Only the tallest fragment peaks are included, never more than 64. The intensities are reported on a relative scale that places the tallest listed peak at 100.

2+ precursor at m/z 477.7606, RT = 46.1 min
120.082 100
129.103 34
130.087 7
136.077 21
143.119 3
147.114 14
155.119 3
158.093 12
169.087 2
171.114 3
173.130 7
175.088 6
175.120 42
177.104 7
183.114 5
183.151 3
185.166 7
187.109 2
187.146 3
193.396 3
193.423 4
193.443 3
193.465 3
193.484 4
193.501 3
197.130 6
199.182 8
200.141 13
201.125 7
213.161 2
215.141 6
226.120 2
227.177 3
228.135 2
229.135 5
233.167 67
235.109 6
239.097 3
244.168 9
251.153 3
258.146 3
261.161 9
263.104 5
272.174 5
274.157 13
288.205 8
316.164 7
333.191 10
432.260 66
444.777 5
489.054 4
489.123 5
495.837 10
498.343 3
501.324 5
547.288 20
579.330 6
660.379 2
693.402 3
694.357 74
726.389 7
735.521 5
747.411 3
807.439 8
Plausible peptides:
* FIFDVGTR (99%)
Mods: none
Monoisotopic mass: 953.4971 Da
Matched intensity: 58%
Bonds covered: 6 of 7
Protein's organism: Homo sapiens
Observed mass: 953.507 Da
Ions assigned: 175.120 y1+; 333.191 y3+; 432.260 y4+; 547.288 y5+; 694.357 y6+; 807.439 y7+; 261.161 b2+; 158.093 y1-NH3+; 316.164 y3-NH3+; 233.167 a2+; 235.109 int FD-CO; 258.146 int VGT; 263.104 int FD; 120.082 Imm-F

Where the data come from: In terms of species, the sample is from Homo sapiens. Experimental condition: strain: HEK293T; material: cells; genotype: stable expression of C-terminal SFB-tagged SLX4IP; treatment: untreated; extract: tandem affinity purification (streptavidin and S-protein beads). Proteins were proteolysed with trypsin. Acquisition details: instrument Q Exactive, fragmentation HCD.